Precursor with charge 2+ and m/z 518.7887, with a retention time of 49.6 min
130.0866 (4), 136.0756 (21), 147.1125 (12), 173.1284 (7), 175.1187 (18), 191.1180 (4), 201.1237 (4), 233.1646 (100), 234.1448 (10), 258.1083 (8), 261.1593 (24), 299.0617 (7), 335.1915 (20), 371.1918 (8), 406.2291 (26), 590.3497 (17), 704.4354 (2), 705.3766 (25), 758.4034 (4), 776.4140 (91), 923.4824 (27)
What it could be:
#1 LFADAIATSK [about even]
#2 IFADAIATSK [about even]
Precursor neutral mass: 1035.563 Da
Fragment ions for the first candidate: 130.0866 = y1-NH3 | 147.1125 = y1 | 233.1646 = a2 | 234.1448 = y2 | 258.1083 = int. ADA | 261.1593 = b2 | 335.1915 = y3 | 371.1918 = int. ADAI | 406.2291 = y4 | 590.3497 = y6 | 705.3766 = y7 | 758.4034 = y8-H2O | 776.4140 = y8 | 923.4824 = y9

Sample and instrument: Recorded for this sample: organism: Homo sapiens (ancient); material: dental calculus; extract: demineralized, SP3 protein extraction. The sample was digested using trypsin. Spectra from Q Exactive.